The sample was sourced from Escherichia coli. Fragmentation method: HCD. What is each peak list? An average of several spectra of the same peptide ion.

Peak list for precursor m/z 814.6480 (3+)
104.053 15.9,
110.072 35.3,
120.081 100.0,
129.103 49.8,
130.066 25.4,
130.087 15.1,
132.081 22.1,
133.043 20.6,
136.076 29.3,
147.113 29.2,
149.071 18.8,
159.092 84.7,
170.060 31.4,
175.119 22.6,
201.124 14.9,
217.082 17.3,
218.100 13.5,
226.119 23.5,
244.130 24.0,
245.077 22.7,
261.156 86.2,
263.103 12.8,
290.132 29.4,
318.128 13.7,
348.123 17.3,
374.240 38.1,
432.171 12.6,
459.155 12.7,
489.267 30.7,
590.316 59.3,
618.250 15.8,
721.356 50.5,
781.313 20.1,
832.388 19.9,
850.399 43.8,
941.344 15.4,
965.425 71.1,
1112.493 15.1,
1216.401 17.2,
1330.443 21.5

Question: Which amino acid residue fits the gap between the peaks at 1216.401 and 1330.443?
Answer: The interval measures 114.042 and matches asparagine (N), residue mass 114.043.

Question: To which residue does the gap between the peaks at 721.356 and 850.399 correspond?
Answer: gap=129.043; residue=glutamate (E); residue mass=129.043

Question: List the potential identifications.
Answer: WMYHYC(+57.02)C(+57.02)DNFDEMTDINK
Estimated confidence: 0.99

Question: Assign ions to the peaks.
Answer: 147.113 y1+, 261.156 y2+, 374.240 y3+, 489.267 y4+, 590.316 y5+, 721.356 y6+, 850.399 y7+, 965.425 y8+, 1112.493 y9+, 318.128 b2+, 618.250 b4+, 781.313 b5+, 941.344 b6+, 1216.401 b8+, 1330.443 b9+, 129.103 y1-H2O+, 130.087 y1-NH3+, 244.130 y2-NH3+, 832.388 y7-H2O+, 290.132 a2+, 217.082 internal TD, 245.077 internal DE, 263.103 internal FD, 348.123 internal MTD, 432.171 internal MYH, 104.053 imm(M), 110.072 imm(H), 120.081 imm(F), 133.043 imm(C(cam)), 136.076 imm(Y), 159.092 imm(W)

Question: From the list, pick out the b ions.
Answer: b2, b4, b5, b6, b8 and b9.

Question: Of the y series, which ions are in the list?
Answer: y1, y2, y3, y4, y5, y6, y7, y8 and y9.